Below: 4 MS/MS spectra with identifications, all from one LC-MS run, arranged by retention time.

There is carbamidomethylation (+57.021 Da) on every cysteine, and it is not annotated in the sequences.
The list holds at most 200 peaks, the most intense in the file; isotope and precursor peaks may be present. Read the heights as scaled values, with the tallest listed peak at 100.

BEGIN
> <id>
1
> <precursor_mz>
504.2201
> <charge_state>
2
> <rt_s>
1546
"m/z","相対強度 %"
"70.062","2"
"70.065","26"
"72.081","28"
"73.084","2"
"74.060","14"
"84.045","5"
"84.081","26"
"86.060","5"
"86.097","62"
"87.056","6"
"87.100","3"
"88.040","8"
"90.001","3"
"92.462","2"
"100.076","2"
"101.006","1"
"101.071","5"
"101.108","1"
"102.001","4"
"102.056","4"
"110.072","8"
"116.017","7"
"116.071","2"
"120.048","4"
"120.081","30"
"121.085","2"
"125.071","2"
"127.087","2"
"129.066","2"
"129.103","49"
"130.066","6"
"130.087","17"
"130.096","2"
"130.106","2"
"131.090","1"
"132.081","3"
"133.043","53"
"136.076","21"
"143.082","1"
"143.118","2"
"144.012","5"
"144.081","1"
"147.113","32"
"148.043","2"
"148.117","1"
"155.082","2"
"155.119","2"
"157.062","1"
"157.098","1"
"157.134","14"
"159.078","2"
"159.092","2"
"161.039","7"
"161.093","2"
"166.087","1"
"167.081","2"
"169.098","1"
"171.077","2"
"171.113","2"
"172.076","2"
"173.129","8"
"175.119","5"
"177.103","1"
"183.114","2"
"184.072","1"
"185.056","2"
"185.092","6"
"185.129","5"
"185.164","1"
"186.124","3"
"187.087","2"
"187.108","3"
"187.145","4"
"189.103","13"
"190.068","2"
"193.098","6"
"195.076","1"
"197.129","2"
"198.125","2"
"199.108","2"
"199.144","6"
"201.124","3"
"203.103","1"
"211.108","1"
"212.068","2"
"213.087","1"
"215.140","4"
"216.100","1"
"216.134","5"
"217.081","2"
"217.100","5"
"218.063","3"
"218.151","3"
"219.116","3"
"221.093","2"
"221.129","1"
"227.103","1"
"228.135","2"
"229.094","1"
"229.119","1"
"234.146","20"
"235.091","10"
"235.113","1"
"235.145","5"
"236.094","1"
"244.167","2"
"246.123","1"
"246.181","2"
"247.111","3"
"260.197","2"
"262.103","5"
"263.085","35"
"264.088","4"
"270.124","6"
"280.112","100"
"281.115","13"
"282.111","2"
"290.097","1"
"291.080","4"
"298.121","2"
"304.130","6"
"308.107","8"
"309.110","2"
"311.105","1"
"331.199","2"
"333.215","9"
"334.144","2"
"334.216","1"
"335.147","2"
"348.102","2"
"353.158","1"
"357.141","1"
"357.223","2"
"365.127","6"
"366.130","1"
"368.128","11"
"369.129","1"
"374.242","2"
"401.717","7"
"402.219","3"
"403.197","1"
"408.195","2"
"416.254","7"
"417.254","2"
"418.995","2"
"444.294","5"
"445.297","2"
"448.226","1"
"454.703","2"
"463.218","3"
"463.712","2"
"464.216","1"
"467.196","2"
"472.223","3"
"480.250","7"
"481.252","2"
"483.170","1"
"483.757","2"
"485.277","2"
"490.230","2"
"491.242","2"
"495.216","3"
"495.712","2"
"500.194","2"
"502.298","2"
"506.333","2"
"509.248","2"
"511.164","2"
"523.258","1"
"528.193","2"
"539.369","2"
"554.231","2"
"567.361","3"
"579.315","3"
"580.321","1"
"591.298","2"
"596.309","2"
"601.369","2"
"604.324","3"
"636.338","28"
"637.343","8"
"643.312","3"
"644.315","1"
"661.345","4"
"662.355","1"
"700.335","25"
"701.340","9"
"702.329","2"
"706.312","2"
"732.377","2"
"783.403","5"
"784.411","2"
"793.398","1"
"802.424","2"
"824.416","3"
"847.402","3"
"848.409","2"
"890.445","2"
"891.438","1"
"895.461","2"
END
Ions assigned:
280.112	a2
133.043	a1
129.103	y1-18
147.113	y1
120.081	Imm-F
636.338	y6-64
72.081	Imm-V
84.081	Imm-K-17
700.335	y6
136.076	Imm-Y
234.146	y2
130.087	y1-17
281.115	a2+i
368.128	GYM(ox) internal
333.215	y3
701.340	y6+i
637.343	y6-64+i
308.107	b2
480.250	y4
416.254	y4-64
193.098	GY-28 internal
365.127	b3
216.134	y2-18
783.403	y7-64
495.216	precursor-18(2+)
463.218	y4-17
187.108	VS internal
847.402	y7
579.315	y5-64
643.312	y5
472.223	precursor-64(2+)
219.116	M(ox)V-28 internal
247.111	M(ox)V internal
121.085	Imm-F+i
848.409	y7+i
221.093	GY internal
481.252	y4+i
784.411	y7-64+i
334.144	M(ox)VS internal
309.110	b2+i
467.196	GYM(ox)V internal
73.084	Imm-V+i
500.194	a4
528.193	b4
417.254	y4-64+i
131.090	y1-17+i
311.105	YM(ox) internal
101.108	Imm-K
366.130	b3+i
369.129	GYM(ox) internal+i
290.097	b2-18
169.098	VS-18 internal
580.321	y5-64+i
644.315	y5+i
148.117	y1+i
334.216	y3+i
First choice: CFGYM(ox)VSK
Probability: 99%
Formula: C44H66N10O13S2 | Precursor error: +0.4 ppm
Probably mixed in: AFRTDDTTVQNLK [z=3] - y2 260.197, y3 374.242, y4 502.298, y5 601.369, b6 706.312

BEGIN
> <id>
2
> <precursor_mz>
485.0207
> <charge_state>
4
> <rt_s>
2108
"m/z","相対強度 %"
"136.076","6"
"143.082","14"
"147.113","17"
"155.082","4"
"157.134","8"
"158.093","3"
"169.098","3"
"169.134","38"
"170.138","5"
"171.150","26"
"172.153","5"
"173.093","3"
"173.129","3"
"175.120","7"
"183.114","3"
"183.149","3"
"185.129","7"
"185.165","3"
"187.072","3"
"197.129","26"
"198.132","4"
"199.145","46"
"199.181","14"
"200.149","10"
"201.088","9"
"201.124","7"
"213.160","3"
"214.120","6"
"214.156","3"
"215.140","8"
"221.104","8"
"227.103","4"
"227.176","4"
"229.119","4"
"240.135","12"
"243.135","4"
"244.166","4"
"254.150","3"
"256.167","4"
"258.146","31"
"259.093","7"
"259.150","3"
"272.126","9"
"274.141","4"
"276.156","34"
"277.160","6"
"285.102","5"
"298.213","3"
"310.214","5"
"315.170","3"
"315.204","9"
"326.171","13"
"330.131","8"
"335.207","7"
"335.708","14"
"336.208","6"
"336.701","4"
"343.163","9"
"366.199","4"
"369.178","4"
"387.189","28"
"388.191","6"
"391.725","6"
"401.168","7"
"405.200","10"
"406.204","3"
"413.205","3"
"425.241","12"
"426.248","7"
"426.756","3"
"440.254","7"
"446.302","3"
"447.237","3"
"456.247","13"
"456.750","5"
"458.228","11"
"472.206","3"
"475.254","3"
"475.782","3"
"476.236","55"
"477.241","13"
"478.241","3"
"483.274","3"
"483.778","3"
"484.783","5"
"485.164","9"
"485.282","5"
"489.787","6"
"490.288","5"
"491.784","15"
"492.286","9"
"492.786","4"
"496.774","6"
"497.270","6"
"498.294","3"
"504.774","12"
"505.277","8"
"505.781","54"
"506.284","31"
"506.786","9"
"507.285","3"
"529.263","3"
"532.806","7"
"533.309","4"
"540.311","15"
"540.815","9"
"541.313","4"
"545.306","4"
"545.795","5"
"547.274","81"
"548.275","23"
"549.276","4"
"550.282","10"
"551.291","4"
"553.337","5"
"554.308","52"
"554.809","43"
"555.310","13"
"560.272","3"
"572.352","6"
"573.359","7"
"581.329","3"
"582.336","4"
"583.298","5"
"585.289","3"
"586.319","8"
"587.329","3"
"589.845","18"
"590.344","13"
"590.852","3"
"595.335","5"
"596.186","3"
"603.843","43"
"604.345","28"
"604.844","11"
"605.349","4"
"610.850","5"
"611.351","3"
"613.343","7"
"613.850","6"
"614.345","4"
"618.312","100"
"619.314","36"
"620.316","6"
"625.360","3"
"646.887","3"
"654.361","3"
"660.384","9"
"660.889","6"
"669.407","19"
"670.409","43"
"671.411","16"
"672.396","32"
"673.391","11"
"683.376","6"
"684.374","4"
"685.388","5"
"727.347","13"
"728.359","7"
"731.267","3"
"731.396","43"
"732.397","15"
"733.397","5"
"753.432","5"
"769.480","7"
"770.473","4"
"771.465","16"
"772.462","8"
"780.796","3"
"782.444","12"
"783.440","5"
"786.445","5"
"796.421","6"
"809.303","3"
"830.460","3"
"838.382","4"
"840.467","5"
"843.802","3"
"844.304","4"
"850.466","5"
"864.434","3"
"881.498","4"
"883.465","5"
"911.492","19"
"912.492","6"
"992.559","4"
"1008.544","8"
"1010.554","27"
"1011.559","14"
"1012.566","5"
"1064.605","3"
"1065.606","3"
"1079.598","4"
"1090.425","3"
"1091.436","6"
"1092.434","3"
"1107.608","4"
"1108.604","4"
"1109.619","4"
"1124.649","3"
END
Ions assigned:
618.312	y6
547.274	y5
476.236	y4
505.781	b9(2+)
554.308	b10(2+)
603.843	b11(2+)
731.396	y7
554.809	b10(2+)+i
169.134	PV-28 internal
619.314	y6+i
276.156	y2
506.284	b9(2+)+i
258.146	b2
387.189	b3
604.345	b11(2+)+i
1010.554	b9
197.129	PV internal
548.275	y5+i
911.492	b8
147.113	y1
732.397	y7+i
1011.559	b9+i
143.082	AA internal
456.247	b8(2+)
477.241	y4+i
555.310	b10(2+)+2i
326.171	PVE internal
240.135	b2-18
782.444	b7
425.241	PVEV internal
458.228	b4
604.844	b11(2+)+2i
405.200	y3
660.384	b12(2+)
272.126	AAE internal
201.088	EA internal
506.786	b9(2+)+2i
343.163	AAAE internal
221.104	b4-17(2+)
157.134	LA-28 internal
586.319	b5
330.131	EEA internal
185.129	LA internal
259.093	EE internal
401.168	AAEE internal
201.124	VE-28 internal
426.248	PVEV internal+i
496.774	b9-18(2+)
214.120	AAA internal
660.889	b12(2+)+i
388.191	b3+i
620.316	y6+2i
683.376	b6
391.725	b7(2+)
277.160	y2+i
912.492	b8+i
456.750	b8(2+)+i
733.397	y7+2i
1012.566	b9+2i
595.335	b11-17(2+)
545.795	b10-17(2+)
840.467	y16(2+)
310.214	PVL internal
170.138	PV-28 internal+i
1107.608	b10
229.119	VE internal
369.178	b3-18
1108.604	b10+i
605.349	b11(2+)+3i
545.306	b10-18(2+)
366.199	y7(2+)
198.132	PV internal+i
549.276	y5+2i
274.141	y5(2+)
684.374	b6+i
256.167	LAA internal
406.204	y3+i
259.150	b2+i
213.160	VL internal
173.093	EA-28 internal
185.165	VL-28 internal
830.460	y8
507.285	b9(2+)+3i
529.263	y5-18
447.237	b8-18(2+)
478.241	y4+2i
First choice: KEEAKPVEVPVLAAAEEK
Probability: 99%
Formula: C86H145N21O29 | Precursor error: +1.0 ppm
Probably mixed in: VVVPESVLK [z=2] - b2 199.145, b3 298.213, y4 446.302, y6 672.396, y7 771.465

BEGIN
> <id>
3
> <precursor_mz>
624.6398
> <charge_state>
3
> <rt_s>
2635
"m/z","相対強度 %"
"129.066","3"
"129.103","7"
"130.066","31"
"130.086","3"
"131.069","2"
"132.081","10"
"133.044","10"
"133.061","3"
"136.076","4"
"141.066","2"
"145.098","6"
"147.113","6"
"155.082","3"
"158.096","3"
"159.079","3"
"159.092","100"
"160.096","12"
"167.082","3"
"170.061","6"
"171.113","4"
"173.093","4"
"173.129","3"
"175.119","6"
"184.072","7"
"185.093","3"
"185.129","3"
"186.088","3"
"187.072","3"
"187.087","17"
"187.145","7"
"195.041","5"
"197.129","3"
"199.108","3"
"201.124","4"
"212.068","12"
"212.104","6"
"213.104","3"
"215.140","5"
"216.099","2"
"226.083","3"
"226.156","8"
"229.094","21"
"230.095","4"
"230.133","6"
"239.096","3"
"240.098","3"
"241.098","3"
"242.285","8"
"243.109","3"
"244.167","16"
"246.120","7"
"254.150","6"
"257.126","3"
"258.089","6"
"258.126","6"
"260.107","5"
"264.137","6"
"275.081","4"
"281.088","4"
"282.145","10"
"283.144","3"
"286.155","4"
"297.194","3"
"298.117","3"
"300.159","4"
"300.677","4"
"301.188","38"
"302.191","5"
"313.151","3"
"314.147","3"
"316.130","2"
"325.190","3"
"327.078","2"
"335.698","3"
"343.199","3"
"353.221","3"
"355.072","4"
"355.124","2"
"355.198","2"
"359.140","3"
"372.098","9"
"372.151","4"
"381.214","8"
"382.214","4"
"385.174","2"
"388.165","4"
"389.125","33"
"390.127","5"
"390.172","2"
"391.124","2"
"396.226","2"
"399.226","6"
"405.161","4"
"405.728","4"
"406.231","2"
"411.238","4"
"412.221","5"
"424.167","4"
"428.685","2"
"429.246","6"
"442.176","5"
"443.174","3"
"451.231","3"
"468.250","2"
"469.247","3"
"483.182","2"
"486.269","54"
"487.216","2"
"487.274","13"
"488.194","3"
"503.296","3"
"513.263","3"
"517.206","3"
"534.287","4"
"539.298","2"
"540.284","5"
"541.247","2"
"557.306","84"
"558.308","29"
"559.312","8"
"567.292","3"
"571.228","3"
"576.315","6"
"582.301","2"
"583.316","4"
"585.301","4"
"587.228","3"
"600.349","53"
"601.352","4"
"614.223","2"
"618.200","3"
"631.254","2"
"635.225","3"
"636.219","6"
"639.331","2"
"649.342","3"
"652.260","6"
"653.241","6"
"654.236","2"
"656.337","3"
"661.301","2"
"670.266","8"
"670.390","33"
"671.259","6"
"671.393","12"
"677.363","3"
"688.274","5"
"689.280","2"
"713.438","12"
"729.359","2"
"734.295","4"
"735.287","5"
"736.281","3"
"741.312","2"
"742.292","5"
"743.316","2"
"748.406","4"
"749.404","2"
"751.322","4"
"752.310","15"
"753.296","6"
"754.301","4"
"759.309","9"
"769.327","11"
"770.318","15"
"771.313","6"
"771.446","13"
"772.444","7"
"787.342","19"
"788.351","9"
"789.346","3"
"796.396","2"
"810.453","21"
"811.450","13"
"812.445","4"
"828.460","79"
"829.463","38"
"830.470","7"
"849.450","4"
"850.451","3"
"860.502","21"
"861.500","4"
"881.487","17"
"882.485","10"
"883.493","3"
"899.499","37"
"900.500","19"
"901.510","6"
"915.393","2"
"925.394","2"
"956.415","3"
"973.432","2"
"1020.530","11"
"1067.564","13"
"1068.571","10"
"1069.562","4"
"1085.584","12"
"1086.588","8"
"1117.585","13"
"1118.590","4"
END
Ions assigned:
159.092	Imm-W
557.306	y6
828.460	y9
486.269	y5
829.463	y9+i
301.188	y3
899.499	y10
670.390	y7
389.125	b3
558.308	y6+i
229.094	b2
810.453	y9-18
900.500	y10+i
787.342	b7
881.487	y10-18
244.167	y2
770.318	b7-17
771.446	y8
1067.564	y11-18
811.450	y9-18+i
487.274	y5+i
1085.584	y11
212.068	b2-17
671.393	y7+i
160.096	Imm-W+i
769.327	b7-18
282.145	PTT-18 internal
882.485	y10-18+i
1068.571	y11-18+i
133.044	Imm-C(cam)
372.098	b3-17
788.351	b7+i
670.266	b6-18
559.312	y6+2i
226.156	y2-18
1086.588	y11+i
772.444	y8+i
129.103	y1-18
830.470	y9+2i
187.145	TL-28 internal
429.246	y4
258.089	CP internal
399.226	PTTV internal
147.113	y1
901.510	y10+2i
258.126	WA internal
688.274	b6
215.140	TL internal
302.191	y3+i
390.127	b3+i
412.221	y4-17
540.284	y6-17
300.159	PTT internal
585.301	PTTVW internal
201.124	TV internal
286.155	VW internal
230.095	CP-28 internal
534.287	y11-18(2+)
275.081	NC internal
405.728	y9-18(2+)
411.238	y4-18
171.113	PT-28 internal
243.109	GQG internal
359.140	CPT internal
314.147	AGQG internal
197.129	TL-18 internal
129.066	AG internal
173.129	TV-28 internal
199.108	PT internal
469.247	y5-17
587.228	b5
130.086	y1-17
343.199	AGTL internal
185.129	LA internal
335.698	y7(2+)
155.082	GP internal
257.126	AGQ internal
186.088	GQ internal
883.493	y10-18+2i
406.231	y9-18(2+)+i
689.280	b6+i
973.432	b8
First choice: NNCPTTVWAGTLAGQGPK
Probability: 99%
Formula: C80H126N24O26S | Precursor error: -1.1 ppm

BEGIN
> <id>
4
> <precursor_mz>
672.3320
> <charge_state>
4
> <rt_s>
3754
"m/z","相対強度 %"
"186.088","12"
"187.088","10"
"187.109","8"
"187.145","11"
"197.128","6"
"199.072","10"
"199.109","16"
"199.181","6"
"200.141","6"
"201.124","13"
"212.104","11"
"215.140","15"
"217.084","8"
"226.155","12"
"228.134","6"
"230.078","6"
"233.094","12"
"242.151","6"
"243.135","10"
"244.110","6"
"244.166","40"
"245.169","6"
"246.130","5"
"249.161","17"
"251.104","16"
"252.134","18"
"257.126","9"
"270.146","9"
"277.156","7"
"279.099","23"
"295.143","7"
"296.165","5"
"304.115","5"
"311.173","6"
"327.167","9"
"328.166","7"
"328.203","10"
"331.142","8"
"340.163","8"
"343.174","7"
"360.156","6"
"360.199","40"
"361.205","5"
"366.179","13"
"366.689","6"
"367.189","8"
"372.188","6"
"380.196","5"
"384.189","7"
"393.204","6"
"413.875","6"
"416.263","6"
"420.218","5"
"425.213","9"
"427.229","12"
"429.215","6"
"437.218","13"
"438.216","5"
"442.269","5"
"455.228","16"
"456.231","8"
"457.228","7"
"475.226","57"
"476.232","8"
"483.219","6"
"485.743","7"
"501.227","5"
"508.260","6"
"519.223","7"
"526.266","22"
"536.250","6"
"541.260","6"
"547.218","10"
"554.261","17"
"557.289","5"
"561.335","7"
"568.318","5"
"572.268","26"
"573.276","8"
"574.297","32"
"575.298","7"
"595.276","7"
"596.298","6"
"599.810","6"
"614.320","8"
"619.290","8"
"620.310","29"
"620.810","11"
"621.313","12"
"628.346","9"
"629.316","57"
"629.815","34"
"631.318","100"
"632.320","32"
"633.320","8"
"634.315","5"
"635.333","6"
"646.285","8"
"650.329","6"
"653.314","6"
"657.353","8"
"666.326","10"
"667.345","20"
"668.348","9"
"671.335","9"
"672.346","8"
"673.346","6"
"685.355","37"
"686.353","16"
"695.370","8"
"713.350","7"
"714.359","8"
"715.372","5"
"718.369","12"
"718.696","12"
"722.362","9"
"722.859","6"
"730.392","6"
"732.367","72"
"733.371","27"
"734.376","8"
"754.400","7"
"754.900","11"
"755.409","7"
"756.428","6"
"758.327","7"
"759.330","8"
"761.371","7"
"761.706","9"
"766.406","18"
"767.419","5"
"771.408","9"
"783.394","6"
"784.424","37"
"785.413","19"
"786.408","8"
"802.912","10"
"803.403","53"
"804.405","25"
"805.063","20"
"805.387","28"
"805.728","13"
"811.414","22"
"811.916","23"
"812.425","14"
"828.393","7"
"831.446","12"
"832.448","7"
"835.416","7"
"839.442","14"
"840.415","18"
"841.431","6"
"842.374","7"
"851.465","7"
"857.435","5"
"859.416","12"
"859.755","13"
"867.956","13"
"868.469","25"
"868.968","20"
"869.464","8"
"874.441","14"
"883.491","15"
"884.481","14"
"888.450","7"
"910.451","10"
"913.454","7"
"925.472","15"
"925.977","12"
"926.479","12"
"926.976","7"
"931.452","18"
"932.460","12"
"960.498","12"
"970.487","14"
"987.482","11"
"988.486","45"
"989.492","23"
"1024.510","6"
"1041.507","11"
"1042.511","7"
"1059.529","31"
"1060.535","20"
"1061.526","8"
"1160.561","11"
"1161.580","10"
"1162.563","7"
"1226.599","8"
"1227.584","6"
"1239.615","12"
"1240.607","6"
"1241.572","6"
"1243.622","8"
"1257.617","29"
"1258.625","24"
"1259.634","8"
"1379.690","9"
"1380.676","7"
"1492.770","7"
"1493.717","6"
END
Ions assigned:
631.318	y6
732.367	y7
629.316	y14(2+)
475.226	y4
803.403	y8
988.486	y11
360.199	y3
685.355	b8
784.424	b9
629.815	y14(2+)+i
574.297	y5
632.320	y6+i
1059.529	y12
620.310	y14-18(2+)
1257.617	y14
733.371	y7+i
572.268	b7
804.405	y8+i
1258.625	y14+i
989.492	y11+i
667.345	b8-18
1060.535	y12+i
252.134	PTA-18 internal
766.406	b9-18
554.261	b7-18
686.353	b8+i
455.228	PTAGGA internal
199.109	PT internal
883.491	b10
215.140	LE-28 internal
874.441	y9
201.124	SL internal
1239.615	y14-18
621.313	y14-18(2+)+2i
186.088	b3
620.810	y14-18(2+)+i
1041.507	y12-18
1160.561	y13
199.072	SE-18 internal
243.135	LE internal
257.126	AGGA internal
722.362	y15(2+)
270.146	PTA internal
327.167	PTAG internal
425.213	b6-18
668.348	b8-18+i
714.359	y7-18
217.084	SE internal
476.232	y4+i
633.320	y6+2i
734.376	y7+2i
1243.622	b14
331.142	SGW internal
1259.634	y14+2i
573.276	b7+i
187.109	VS internal
456.231	PTAGGA internal+i
1042.511	y12-18+i
343.174	y3-17
485.743	y11-18(2+)
384.189	PTAGG internal
575.298	y5+i
457.228	y10-18(2+)
713.350	y15-18(2+)
913.454	y10-18
366.689	y7(2+)
756.428	a9
230.078	DN internal
244.110	GW internal
393.204	y8-18(2+)
429.215	y9-17(2+)
722.859	y15(2+)+i
361.205	y3+i
304.115	SES internal
First choice: AGGGSLEIVVSESGWPTAGGAATGVDNAR
Probability: 99%
Formula: C113H180N34O42 | Precursor error: -0.2 ppm

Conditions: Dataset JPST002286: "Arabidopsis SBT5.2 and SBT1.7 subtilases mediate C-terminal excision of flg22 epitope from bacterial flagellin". Sample details: organism: Arabidopsis thaliana; strain: Columbia; material: submerged culture medium; genotype: wild type; medium: B5 liquid medium with 1% sucrose; extract: Lys-C/trypsin digest. The enzyme used for digestion was trypsin. The spectra come from Q Exactive, and fragmentation was by HCD.